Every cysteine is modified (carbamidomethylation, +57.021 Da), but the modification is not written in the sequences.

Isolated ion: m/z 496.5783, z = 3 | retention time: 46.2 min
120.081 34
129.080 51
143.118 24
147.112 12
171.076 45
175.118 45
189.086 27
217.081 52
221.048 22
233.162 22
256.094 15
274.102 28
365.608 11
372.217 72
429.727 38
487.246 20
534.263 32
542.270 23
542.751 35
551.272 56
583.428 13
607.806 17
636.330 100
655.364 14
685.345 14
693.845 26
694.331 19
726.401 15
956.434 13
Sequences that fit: {"TDGLQDDANRLNR": "99%"}
Chemical formula: C58H98N22O24 | Theoretical neutral mass: 1486.7124 Da | Intensity explained: 65% | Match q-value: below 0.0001 | Source protein: Probable transketolase (tkt, P22976) | Protein positions: 388-400 | Organism: Streptococcus pneumoniae | Observed mass: 1486.713 Da
Peak labels: 175.12 -> y1; 189.09 -> a2; 217.08 -> b2; 256.09 -> b3-H2O; 274.10 -> b3; 372.22 -> y6 2+; 429.73 -> y7 2+; 487.25 -> y8 2+; 542.27 -> y9-H2O 2+; 542.75 -> y9-NH3 2+; 551.27 -> y9 2+; 607.81 -> y10 2+; 636.33 -> y11 2+; 655.36 -> y5-NH3; 693.85 -> y12 2+; 726.40 -> y6-NH3

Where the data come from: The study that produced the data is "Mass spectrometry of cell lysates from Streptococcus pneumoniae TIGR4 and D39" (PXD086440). Organisms in this study: Streptococcus pneumoniae TIGR4 and Streptococcus pneumoniae D39. Filtered lysates separated on Superdex 75 SEC; fractions 4-5 concentrated (10 kDa cutoff), run on 12% SDS-PAGE, Coomassie-stained bands excised and trypsin-digested; LC-MS/MS on Q Exactive HF. enzyme=trypsin. Instrument | Q Exactive HF.